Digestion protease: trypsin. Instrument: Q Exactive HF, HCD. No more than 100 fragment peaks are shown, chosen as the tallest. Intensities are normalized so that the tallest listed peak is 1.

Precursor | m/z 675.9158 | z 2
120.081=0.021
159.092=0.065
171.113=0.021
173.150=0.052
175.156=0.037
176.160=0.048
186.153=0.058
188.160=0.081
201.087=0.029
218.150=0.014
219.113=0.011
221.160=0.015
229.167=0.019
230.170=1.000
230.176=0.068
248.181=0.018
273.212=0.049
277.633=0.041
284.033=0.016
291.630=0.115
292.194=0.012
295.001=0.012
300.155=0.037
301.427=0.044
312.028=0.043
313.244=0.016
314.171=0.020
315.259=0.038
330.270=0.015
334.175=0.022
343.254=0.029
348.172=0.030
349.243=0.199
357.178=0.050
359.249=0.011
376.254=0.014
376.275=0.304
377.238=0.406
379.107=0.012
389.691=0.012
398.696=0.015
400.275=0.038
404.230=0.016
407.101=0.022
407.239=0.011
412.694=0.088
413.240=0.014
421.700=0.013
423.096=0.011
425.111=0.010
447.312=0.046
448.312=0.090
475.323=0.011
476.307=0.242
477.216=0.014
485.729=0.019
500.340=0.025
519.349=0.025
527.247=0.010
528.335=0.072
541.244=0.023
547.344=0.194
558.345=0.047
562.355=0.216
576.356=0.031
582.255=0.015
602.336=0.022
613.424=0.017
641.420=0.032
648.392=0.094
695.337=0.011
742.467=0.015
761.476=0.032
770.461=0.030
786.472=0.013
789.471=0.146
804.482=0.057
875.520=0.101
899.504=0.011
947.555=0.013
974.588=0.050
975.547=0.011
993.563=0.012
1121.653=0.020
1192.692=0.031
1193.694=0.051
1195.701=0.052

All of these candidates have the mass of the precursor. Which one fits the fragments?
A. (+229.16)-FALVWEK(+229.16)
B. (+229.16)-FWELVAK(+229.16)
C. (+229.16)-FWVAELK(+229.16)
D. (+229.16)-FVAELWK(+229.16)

Answer: D

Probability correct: 0.98
Explained peaks: 376.275 -> y1, 562.355 -> y2, 804.482 -> y4, 875.520 -> y5, 974.588 -> y6, 377.238 -> b1, 476.307 -> b2, 547.344 -> b3, 789.471 -> b5, 975.547 -> b6, 359.249 -> y1-NH3, 786.472 -> y4-H2O, 349.243 -> a1, 448.312 -> a2, 519.349 -> a3, 761.476 -> a5, 947.555 -> a6, 171.113 -> internal-VA, 201.087 -> internal-AE, 300.155 -> internal-VAE, 314.171 -> internal-AEL, 413.240 -> internal-VAEL, 120.081 -> imm F, 159.092 -> imm W, 230.170 -> intact tag